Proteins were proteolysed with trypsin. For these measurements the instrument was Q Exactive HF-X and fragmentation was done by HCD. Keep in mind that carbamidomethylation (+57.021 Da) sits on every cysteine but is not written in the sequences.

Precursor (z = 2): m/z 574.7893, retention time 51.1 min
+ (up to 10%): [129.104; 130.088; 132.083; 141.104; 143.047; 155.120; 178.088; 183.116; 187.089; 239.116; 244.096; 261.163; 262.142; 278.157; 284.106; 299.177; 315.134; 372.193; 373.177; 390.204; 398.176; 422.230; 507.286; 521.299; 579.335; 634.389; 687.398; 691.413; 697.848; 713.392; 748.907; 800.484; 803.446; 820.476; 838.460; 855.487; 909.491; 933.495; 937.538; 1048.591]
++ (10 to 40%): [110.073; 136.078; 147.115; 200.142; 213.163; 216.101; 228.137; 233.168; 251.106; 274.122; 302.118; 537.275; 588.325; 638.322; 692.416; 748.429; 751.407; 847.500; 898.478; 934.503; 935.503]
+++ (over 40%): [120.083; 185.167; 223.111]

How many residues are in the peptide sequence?
The peptide is 9 residues long.

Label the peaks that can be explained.
immonium F 120.083, y1-H2O 129.104, y1-NH3 130.088, immonium Y 136.078, y1 147.115, int. QD-CO 216.101, a2 223.111, int. FL-CO 233.168, int. QD 244.096, b2 251.106, int. FL 261.163, y2 262.142, y3-H2O 372.193, y3-NH3 373.177, y3 390.204, b3 398.176, y4 537.275, y5 638.322, y6 751.407, y7 898.478

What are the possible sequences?
SYFLTFQDK
Estimated confidence: 90%
Likely co-fragmented peptide: NIAPYEVHLVPVNMK, charge 3, m/z 575.32; its peaks: b2 228.137, y2 278.157, b3 299.177, y5 588.325, y6 687.398, y7 800.484, y8 937.538